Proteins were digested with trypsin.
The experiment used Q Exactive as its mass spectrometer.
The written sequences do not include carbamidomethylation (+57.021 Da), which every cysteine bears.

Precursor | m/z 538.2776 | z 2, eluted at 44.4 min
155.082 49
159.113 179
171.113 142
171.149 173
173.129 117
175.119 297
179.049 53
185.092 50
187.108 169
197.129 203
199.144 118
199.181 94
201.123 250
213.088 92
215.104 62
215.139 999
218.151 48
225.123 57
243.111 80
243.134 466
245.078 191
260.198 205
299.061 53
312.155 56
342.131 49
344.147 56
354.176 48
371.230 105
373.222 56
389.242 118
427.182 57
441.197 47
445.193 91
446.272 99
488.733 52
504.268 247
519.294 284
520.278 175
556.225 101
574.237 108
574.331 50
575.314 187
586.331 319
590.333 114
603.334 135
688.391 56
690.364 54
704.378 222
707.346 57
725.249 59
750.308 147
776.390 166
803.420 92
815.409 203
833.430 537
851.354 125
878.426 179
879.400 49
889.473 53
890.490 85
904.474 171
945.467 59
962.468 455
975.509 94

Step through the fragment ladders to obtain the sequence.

The precursor m/z of 538.2776 at charge 2+ translates to a neutral mass of 1074.541 Da.

Take water plus a proton (19.018) as the start and read the y series from the C-terminus:
y2 260.198: +241.180 = possibly K + L/I
y3 389.242: +129.044 = E
y4 504.268: +115.026 = D
y5 603.334: +99.066 = V
y6 704.378: +101.044 = T
y7 833.430: +129.052 = E
y8 962.468: +129.038 = E
From: last y ion; to: whole peptide (MH+); difference: 113.08 = L/I

The steps fix LEETVDE[241.180], where a mass stands for residues that they leave open. L stands for leucine or isoleucine, which have the same mass.

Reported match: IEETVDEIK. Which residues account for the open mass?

The gap of 241.180 is IK, calculated 241.179.
The peptide's calculated mass is 1074.544 Da.

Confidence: secure
Matched peaks: 215.139 [a2] | 225.123 [b2-18] | 243.134 [b2] | 260.198 [y2] | 344.147 [int. VDE] | 371.230 [y3-18] | 389.242 [y3] | 445.193 [int. ETVD] | 504.268 [y4] | 603.334 [y5] | 704.378 [y6] | 815.409 [y7-18] | 833.430 [y7] | 962.468 [y8]